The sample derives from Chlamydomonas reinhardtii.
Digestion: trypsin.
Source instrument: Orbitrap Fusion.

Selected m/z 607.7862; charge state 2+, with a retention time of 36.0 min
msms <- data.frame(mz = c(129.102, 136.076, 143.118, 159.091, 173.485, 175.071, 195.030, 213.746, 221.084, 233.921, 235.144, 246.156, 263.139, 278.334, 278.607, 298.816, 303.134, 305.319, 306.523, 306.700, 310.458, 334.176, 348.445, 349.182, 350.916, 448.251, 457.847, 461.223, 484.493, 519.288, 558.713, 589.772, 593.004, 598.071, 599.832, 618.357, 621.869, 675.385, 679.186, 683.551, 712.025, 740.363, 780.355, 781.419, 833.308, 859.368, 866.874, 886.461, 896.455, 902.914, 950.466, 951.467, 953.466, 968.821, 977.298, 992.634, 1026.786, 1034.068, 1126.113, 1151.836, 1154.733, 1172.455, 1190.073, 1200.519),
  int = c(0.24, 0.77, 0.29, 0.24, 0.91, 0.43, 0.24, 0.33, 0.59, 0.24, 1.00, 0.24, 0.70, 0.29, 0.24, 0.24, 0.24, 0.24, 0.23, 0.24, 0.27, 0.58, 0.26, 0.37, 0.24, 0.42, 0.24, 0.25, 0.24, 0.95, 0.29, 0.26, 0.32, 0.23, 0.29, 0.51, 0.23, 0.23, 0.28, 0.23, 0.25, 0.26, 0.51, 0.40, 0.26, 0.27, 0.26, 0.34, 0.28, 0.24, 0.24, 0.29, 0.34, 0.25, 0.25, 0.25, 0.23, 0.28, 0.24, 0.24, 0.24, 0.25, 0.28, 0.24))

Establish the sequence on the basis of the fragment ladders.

Precursor: m/z 607.7862; charge: 2+; neutral mass: 1213.558 Da.

y series from the C-terminal end, starting value H2O + H+ (19.018):
y 349.182: +330.164 = residues left unassigned
y 448.251: +99.069 = V
y 519.288: +71.037 = A
y 618.357: +99.069 = V
y 781.419: +163.062 = Y
y 896.455: +115.036 = D
y 953.466: +57.011 = G
Beyond the last y ion, up to the whole peptide (MH+): 261.10 = maybe F + N; order not shown

From these steps alone: [261.10]GDYVAV[330.164].

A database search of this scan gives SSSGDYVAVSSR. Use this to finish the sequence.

261.10 Da is SSS, whose residues add up to 261.096.
330.164 Da is SSR, whose residues add up to 330.165.
Its calculated mass is 1213.557 Da, and the precursor gives 1213.558.

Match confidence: very strong, 99%
Peak identities: y5 = 519.29, Imm-Y = 136.08, internal YVA = 334.18, y6 = 618.36, b2 = 175.07, y4 = 448.25, y7 = 781.42, y3 = 349.18, y9 = 953.47, y8 = 896.46